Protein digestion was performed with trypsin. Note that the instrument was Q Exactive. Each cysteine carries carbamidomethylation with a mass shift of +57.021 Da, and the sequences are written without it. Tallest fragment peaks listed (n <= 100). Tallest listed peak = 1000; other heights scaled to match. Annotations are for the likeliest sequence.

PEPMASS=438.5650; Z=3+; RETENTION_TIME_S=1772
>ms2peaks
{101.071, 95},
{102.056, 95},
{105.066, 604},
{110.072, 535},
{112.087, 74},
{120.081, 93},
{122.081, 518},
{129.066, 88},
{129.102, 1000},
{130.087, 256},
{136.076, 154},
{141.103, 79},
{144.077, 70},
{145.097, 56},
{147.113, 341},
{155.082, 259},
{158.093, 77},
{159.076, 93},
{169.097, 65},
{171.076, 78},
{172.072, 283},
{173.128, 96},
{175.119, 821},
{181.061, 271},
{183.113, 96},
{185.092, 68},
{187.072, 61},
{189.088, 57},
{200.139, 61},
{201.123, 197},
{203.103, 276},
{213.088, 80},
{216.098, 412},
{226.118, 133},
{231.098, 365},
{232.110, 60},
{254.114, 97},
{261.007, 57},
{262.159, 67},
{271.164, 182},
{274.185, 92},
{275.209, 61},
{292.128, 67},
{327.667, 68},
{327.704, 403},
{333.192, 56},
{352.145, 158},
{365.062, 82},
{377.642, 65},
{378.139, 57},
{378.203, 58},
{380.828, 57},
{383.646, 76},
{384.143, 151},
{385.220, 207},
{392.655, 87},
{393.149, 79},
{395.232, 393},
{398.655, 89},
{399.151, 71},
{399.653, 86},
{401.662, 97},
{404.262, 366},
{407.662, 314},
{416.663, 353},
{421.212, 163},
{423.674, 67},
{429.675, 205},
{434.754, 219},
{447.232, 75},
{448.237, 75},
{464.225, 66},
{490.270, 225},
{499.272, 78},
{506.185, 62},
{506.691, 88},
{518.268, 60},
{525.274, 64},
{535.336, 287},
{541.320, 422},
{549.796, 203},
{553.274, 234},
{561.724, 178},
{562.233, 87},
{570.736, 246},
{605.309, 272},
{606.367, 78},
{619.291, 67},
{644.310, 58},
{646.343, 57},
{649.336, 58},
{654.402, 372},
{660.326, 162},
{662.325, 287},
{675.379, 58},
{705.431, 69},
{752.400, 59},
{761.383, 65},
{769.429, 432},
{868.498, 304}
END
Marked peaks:
175.119 → y1 +R
404.262 → y3 +TK
541.320 → y4 +H
271.164 → y4²⁺
654.402 → y5 +L
327.704 → y5²⁺
769.429 → y6 +D
385.220 → y6²⁺
868.498 → y7 +V
434.754 → y7²⁺
499.272 → y8²⁺ +E
549.796 → y9²⁺ +T
216.098 → b2 +SQ
158.093 → y1-NH3
262.159 → y4-H2O²⁺
752.400 → y6-NH3
490.270 → y8-H2O²⁺
605.309 → y10-NH3²⁺
101.071 → imm Q
102.056 → imm E
110.072 → imm H
112.087 → imm R-NH3
Best hit: SQTEVDLHTKR
Conf.: 99%
Chemical formula: C54H92N18O20 | Calculated mass: 1312.6735 Da | Precursor error: -0.3 ppm | Explained intensity: 34% | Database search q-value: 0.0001 | Residues the ladder does not order: S1-Q2, T9-K10